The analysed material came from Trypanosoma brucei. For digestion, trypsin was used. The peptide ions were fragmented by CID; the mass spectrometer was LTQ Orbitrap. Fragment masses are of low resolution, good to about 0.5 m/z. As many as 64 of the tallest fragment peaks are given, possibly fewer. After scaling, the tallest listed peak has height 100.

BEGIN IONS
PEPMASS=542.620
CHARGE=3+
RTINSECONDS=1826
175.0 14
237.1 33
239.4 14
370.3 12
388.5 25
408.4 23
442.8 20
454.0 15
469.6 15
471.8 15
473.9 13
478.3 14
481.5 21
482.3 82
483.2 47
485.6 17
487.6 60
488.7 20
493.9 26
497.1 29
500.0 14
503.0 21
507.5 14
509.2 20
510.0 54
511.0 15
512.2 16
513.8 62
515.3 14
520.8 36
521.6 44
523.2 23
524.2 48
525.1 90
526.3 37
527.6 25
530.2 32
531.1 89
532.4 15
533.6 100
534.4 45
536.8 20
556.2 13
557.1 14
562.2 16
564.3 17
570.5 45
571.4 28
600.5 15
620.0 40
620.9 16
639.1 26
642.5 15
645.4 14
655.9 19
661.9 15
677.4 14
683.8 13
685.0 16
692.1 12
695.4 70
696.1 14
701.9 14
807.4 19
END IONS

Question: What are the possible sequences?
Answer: VHNVM(+15.99)DKDAIVAAAR
Probability: 98%

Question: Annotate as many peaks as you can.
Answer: 237.1: b_2; 388.5: y_4; 469.6: b_8-18^2 or y_5-18; 478.3: b_8^2; 487.6: y_5; 488.7: y_5 13C; 510.0: y_14^3; 513.8: b_9^2; 570.5: b_10^2; 600.5: y_6; 620.0: b_11^2

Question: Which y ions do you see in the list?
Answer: y4, y5, y6 and y14.

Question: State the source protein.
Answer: Nrap protein domain-containing protein (Tb10.389.0280, Q388S9), residues 1141 to 1155.

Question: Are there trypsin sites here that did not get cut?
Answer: It contains 1, located after K7.